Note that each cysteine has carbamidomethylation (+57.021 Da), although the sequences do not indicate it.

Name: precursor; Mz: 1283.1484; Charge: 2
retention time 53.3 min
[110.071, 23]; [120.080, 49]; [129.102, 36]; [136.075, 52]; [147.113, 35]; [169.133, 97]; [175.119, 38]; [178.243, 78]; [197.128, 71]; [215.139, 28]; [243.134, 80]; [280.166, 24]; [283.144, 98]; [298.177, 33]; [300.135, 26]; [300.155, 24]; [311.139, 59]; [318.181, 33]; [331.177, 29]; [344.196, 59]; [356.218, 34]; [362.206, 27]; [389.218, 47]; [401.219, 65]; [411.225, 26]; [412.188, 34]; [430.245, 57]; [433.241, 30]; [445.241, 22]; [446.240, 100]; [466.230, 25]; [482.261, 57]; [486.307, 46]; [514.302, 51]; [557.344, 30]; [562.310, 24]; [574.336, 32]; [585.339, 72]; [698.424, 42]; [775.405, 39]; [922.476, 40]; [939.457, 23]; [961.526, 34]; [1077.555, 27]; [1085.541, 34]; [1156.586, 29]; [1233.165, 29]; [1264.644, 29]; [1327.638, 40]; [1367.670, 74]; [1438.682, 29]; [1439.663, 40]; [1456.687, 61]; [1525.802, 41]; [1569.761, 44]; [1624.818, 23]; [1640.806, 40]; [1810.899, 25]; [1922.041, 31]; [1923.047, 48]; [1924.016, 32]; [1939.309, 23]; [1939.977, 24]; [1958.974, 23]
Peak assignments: immonium F = 120.080, y1-18 = 129.102, immonium Y = 136.075, y1 = 147.113, internal TPV-18 = 280.166, a2 = 283.144, internal TPV = 298.177, internal IEG = 300.155, b2 = 311.139, internal FGL = 318.181, y2-18 = 331.177, internal PVF = 344.196, internal FGLA = 389.218, internal PVFG = 401.219, b3 = 412.188, internal FTPV = 445.241, y3 = 446.240, internal PVFGL = 514.302, y4 = 574.336, internal PVFGLA = 585.339, y6 = 775.405, y7 = 922.476, y19(2+) = 1077.555, y8 = 1085.541, y9 = 1156.586, y11 = 1327.638, y12-18 = 1438.682, y12-17 = 1439.663, y12 = 1456.687, y13 = 1569.761, y14 = 1640.806, y16 = 1810.899, y17-18 = 1939.977
ID: YFTPVFGLAIEGNAYFSNKPW(+15.99)K (fair, 70%)

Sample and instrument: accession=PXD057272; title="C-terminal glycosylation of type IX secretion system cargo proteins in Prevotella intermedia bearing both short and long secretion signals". Sample source (organism): Prevotella intermedia ATCC 25611 = DSM 20706. Peptides were generated by digestion with trypsin. Run on Orbitrap Fusion Lumos.